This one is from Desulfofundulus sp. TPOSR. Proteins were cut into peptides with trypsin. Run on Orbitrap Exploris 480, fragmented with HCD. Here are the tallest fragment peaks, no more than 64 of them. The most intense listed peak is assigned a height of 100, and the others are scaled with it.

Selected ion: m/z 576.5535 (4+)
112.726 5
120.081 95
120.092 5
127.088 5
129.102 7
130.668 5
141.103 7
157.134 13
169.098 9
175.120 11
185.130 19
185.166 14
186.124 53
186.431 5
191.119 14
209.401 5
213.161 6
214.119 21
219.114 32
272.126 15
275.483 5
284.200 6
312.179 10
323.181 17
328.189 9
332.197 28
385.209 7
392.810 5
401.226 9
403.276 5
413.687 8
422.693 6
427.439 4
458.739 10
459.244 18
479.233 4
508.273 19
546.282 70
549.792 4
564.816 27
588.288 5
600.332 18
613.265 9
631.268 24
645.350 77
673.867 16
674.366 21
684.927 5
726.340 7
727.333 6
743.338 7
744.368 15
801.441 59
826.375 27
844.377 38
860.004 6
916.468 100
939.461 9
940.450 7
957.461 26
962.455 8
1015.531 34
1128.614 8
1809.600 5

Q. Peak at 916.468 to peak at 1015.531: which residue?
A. Peak-to-peak difference 99.063; matches valine (V), residue mass 99.068.

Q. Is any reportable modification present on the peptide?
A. The answer is no.

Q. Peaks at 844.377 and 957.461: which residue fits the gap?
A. Observed difference: 113.084. Matching residue: leucine or isoleucine (L/I). Residue mass: 113.084.

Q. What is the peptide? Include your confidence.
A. {"NVGKGGDDTLFALVDGVVSFHR": "99%"}

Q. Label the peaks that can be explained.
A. F immonium at 120.081, int(AL-CO) at 157.134, y1 at 175.120, int(AL) at 185.130, int(LV-CO) at 185.166, a2 at 186.124, b4-H2O^2+ at 191.119, int(LV) at 213.161, b2 at 214.119, int(FA) at 219.114, int(VDG) at 272.126, int(ALV) at 284.200, y2 at 312.179, y5^2+ at 323.181, int(LVD) at 328.189, int(LFA) at 332.197, int(LVDG) at 385.209, y7^2+ at 401.226, b9-H2O^2+ at 413.687, b9^2+ at 422.693, y8^2+ at 458.739, y3 at 459.244, b10^2+ at 479.233, y9^2+ at 508.273, y4 at 546.282, y10^2+ at 564.816, b12^2+ at 588.288, y11^2+ at 600.332, y5 at 645.350, y12^2+ at 673.867, y12^2+ iso1 at 674.366, b8 at 743.338, y7 at 801.441, b9-H2O at 826.375, b9 at 844.377, y8 at 916.468, b10-H2O at 939.461, b10-NH3 at 940.450, b10 at 957.461, y9 at 1015.531, y10 at 1128.614

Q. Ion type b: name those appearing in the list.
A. b2, b8, b9, b10 and b12.

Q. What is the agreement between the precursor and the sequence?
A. Error +6.2 ppm vs. calculated m/z 576.5499.